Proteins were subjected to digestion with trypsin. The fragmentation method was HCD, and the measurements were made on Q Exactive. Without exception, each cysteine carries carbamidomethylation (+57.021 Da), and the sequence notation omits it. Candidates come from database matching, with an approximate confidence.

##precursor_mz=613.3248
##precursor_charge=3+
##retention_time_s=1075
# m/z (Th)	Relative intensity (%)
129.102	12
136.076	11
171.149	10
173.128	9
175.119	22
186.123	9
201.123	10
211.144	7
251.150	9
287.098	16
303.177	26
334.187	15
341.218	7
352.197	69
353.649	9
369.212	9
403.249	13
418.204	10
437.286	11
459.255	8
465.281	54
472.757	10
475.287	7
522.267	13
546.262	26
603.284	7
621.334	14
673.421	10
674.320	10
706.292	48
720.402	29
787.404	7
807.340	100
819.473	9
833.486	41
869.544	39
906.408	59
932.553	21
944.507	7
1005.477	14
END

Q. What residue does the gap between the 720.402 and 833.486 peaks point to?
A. The gap equals 113.084 and corresponds to leucine or isoleucine (L/I), which has a residue mass of 113.084.

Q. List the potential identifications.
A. LTHIPTGIVVTCQNER
Assignment confidence: secure

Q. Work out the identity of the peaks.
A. 175.119 (y1+), 418.204 (y3+), 546.262 (y4+), 706.292 (y5+), 353.649 (y5++), 807.340 (y6+), 906.408 (y7+), 1005.477 (y8+), 352.197 (b3+), 465.281 (b4+), 720.402 (b7+), 833.486 (b8+), 932.553 (b9+), 334.187 (b3-H2O+), 437.286 (a4+), 173.128 (int(VT-CO)), 201.123 (int(VT)), 211.144 (int(IP)), 251.150 (int(HI)), 369.212 (int(IPTG))

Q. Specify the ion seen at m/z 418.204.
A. The ion y3+ gives the peak at m/z 418.204; it corresponds to the last 3 residues (NER), charge 1+.